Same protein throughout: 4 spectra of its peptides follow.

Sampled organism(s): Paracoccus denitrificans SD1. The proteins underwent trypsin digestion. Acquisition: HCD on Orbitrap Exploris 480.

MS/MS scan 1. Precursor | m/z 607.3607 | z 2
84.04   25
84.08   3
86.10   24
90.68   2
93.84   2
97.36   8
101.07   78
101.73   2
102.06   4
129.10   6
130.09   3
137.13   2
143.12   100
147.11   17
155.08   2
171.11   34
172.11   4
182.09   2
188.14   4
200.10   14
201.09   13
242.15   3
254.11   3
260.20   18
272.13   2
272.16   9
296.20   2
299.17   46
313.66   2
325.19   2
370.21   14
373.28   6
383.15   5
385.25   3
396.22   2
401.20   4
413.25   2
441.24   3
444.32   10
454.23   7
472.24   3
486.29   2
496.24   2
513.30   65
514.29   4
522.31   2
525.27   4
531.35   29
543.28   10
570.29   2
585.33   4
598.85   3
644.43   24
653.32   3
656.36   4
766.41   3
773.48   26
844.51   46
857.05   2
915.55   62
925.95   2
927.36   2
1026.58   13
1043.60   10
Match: GIQAAEISAILK
Confidence: very high, 99%
Ions assigned:
immonium E-18	84.04
immonium K-17	84.08
immonium L/I	86.10
immonium Q	101.07
immonium E	102.06
y1-18	129.10
y1-17	130.09
a2	143.12
y1	147.11
b2	171.11
QA-28 internal	172.11
QA internal	200.10
AE internal	201.09
IQ internal	242.15
AAE-18 internal	254.11
y2	260.20
AAE internal	272.13
ISA internal	272.16
b3	299.17
b4	370.21
y3	373.28
ISAI internal	385.25
AEIS internal	401.20
a5	413.25
b5	441.24
y4	444.32
y10-18^2+	513.30
y10^2+	522.31
y5	531.35
b6	570.29
prec-17^2+	598.85
y6	644.43
y7	773.48
y8	844.51
y9	915.55
y10-17	1026.58
y10	1043.60

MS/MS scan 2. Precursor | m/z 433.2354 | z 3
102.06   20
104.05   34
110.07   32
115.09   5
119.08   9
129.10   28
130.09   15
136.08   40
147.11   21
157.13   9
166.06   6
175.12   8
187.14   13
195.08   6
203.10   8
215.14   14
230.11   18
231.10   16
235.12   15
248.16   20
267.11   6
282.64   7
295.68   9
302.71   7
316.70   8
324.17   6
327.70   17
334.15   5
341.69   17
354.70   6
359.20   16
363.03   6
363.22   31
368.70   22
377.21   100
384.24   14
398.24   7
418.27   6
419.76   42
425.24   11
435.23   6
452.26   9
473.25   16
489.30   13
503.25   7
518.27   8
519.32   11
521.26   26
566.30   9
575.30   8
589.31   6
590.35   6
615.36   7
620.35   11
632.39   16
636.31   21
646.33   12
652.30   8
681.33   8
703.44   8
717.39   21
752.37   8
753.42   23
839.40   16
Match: KSVHEPMATGLK
Confidence: very high, 99%
Ions assigned:
immonium E	102.06
immonium M	104.05
immonium H	110.07
y1-18	129.10
y1-17	130.09
y1	147.11
b5-17^2+	282.64
y7^2+	359.20
y4	418.27
b4-17	435.23
b4	452.26
y5	489.30
y6	620.35
y7	717.39
Probably mixed in: ITEISADAGPHGK [z=3] - b2 215.14, y6 566.30, y7 681.33, y8 752.37, y9 839.40

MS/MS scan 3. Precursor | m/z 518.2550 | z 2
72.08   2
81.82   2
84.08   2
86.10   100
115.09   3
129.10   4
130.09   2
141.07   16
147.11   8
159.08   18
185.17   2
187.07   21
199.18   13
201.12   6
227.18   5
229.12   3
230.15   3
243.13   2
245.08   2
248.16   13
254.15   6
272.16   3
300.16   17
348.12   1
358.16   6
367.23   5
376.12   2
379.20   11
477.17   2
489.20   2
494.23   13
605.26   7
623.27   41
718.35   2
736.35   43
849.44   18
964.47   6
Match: ADLLEDMTK
Confidence: very high, 99%
Ions assigned:
immonium K-17	84.08
immonium L/I	86.10
y1-18	129.10
y1-17	130.09
y1	147.11
a2	159.08
b2	187.07
LL-28 internal	199.18
DL-28 internal	201.12
LL internal	227.18
DL internal	229.12
y2-18	230.15
LE internal	243.13
ED internal	245.08
y2	248.16
a3	272.16
b3	300.16
DMT internal	348.12
LED internal	358.16
EDM internal	376.12
y3	379.20
EDMT internal	477.17
LEDM internal	489.20
y4	494.23
y5-18	605.26
y5	623.27
y6-18	718.35
y6	736.35
y7	849.44
y8	964.47

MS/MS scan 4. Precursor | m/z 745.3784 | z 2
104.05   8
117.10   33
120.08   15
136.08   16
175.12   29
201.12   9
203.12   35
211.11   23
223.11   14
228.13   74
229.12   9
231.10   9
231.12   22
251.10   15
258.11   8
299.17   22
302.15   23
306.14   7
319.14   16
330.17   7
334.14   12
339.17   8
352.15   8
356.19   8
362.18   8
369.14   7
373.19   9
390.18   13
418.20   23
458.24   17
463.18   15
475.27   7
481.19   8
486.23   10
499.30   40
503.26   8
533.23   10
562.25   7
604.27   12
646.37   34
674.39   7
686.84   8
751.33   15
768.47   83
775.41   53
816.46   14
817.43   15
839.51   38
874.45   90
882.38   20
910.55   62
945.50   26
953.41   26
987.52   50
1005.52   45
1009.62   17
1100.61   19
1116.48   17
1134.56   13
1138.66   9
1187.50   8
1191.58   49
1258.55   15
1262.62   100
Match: VQAGEMVEFPGGIR
Confidence: very high, 99%
Ions assigned:
immonium M	104.05
immonium F	120.08
y1	175.12
VE-28 internal	201.12
MV-28 internal	203.12
b2-17	211.11
b2	228.13
VE internal	229.12
MV internal	231.12
AGE internal	258.11
b3	299.17
b4-17	339.17
b4	356.19
y5	499.30
y9^2+	503.26
y6	646.37
y13-18^2+	686.84
y7	775.41
y9	1005.52
y10	1134.56
y11	1191.58
y12	1262.62
Probably mixed in: SYTEVAAPIAGVVGR [z=2] - b2 251.10, b3 352.15, b4 481.19, y8 768.47, y9 839.51, y10 910.55, y11 1009.62, y12 1138.66

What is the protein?
ATP synthase subunit alpha (atpA, A1B8N8).

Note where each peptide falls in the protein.
GIQAAEISAILK (2-13), VQAGEMVEFPGGIR (47-60), KSVHEPMATGLK (140-151), ADLLEDMTK (478-486).

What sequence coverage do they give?
The coverage comes to 47 of 511 residues, or 9%.